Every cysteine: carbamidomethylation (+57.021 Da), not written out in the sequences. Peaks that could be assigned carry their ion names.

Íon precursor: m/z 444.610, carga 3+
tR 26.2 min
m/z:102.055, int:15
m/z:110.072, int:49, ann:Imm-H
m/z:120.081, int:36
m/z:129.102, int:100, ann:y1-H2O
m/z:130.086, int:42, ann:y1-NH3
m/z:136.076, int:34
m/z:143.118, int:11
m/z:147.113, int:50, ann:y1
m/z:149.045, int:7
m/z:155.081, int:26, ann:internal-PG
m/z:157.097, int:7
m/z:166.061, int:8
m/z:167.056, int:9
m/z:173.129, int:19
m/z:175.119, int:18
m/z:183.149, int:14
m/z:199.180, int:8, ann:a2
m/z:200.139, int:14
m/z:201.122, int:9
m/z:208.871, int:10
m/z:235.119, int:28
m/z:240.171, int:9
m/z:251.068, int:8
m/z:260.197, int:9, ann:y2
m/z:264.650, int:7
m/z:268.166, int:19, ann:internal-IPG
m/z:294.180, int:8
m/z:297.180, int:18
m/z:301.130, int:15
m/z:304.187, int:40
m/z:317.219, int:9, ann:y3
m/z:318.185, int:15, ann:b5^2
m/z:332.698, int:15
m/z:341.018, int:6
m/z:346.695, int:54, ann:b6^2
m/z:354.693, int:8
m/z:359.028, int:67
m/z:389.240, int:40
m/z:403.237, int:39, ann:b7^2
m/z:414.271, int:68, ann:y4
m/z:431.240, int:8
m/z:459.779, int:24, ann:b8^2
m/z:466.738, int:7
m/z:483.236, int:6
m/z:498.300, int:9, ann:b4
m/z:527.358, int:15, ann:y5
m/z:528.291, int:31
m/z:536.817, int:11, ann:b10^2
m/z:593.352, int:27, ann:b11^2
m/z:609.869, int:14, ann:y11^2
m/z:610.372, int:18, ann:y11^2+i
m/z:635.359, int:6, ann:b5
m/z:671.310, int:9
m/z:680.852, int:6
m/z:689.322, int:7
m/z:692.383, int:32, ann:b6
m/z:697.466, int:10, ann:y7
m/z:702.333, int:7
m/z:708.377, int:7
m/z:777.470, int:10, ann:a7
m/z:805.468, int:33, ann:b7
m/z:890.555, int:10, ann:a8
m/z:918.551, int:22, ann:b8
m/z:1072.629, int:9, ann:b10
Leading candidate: ILRDHGIIPGIK (confidence 0.99)
Modifications: none | Bond coverage: 9 of 11 | Source protein: Fructose-bisphosphate aldolase (pdam_00014194, A0A3M6V532) | Location: 94-105 | Neutral mass: 1330.808 Da | Order taken from the database: L2-D4

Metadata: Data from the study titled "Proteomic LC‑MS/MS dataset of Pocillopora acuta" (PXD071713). The sample comes from Pocillopora acuta. Sample conditions: material: whole larvae (pool of 10); time: planula larva. The digesting enzyme was trypsin. Which instrument and fragmentation? Q Exactive HF and HCD.